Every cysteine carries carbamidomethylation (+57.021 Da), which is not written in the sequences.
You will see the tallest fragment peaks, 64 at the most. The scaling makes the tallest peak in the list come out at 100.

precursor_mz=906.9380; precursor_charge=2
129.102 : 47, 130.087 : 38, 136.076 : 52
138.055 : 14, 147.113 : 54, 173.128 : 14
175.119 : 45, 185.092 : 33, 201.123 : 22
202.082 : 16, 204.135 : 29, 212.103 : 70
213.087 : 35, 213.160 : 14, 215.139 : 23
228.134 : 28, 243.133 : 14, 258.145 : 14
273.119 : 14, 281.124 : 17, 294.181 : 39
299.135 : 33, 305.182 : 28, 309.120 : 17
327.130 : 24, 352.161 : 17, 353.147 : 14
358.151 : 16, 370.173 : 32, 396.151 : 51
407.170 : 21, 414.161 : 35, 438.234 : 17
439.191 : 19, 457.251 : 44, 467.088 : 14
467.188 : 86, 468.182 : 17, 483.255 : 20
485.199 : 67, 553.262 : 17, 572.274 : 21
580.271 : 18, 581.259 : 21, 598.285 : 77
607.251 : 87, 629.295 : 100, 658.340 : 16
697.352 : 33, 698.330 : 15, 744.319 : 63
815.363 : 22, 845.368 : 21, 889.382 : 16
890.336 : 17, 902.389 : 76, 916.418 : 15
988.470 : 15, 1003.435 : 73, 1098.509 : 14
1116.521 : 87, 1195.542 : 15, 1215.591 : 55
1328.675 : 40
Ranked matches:
1. DPNSALVLTGTN[Deamidated]GDYFK: 99%
Mods: deamidation on N12
Taxon: Caenorhabditis elegans
Order not fixed by the main ion series: D1-P2, D14-Y15
Fragment matches:
129.102 : 47 "y1-H2O", 130.087 : 38 "y1-NH3", 136.076 : 52 "imm Y"
138.055 : 14 "unknown", 147.113 : 54 "y1", 173.128 : 14 "unknown"
175.119 : 45 "unknown", 185.092 : 33 "a2", 201.123 : 22 "unknown"
202.082 : 16 "NS internal", 204.135 : 29 "unknown", 212.103 : 70 "PN internal"
213.087 : 35 "b2", 213.160 : 14 "LV internal", 215.139 : 23 "LT internal"
228.134 : 28 "unknown", 243.133 : 14 "unknown", 258.145 : 14 "unknown"
273.119 : 14 "NSA internal", 281.124 : 17 "unknown", 294.181 : 39 "y2"
299.135 : 33 "a3", 305.182 : 28 "unknown", 309.120 : 17 "b3-H2O"
327.130 : 24 "b3", 352.161 : 17 "unknown", 353.147 : 14 "unknown"
358.151 : 16 "unknown", 370.173 : 32 "PNSA internal", 396.151 : 51 "b4-H2O"
407.170 : 21 "unknown", 414.161 : 35 "b4", 438.234 : 17 "unknown"
439.191 : 19 "unknown", 457.251 : 44 "unknown", 467.088 : 14 "unknown"
467.188 : 86 "b5-H2O", 468.182 : 17 "unknown", 483.255 : 20 "PNSAL internal"
485.199 : 67 "b5", 553.262 : 17 "unknown", 572.274 : 21 "y4"
580.271 : 18 "b6-H2O", 581.259 : 21 "b6-NH3", 598.285 : 77 "b6"
607.251 : 87 "unknown", 629.295 : 100 "y5", 658.340 : 16 "unknown"
697.352 : 33 "b7", 698.330 : 15 "unknown", 744.319 : 63 "y6"
815.363 : 22 "unknown", 845.368 : 21 "y7", 889.382 : 16 "unknown"
890.336 : 17 "unknown", 902.389 : 76 "y8", 916.418 : 15 "unknown"
988.470 : 15 "unknown", 1003.435 : 73 "y9", 1098.509 : 14 "y10-H2O"
1116.521 : 87 "y10", 1195.542 : 15 "unknown", 1215.591 : 55 "y11"
1328.675 : 40 "y12"

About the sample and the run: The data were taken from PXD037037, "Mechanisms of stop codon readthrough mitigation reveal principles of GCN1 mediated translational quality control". Species listed for the study: Caenorhabditis elegans and Homo sapiens. Proteins were subjected to digestion with trypsin. How were the spectra acquired? On Q Exactive HF, using HCD.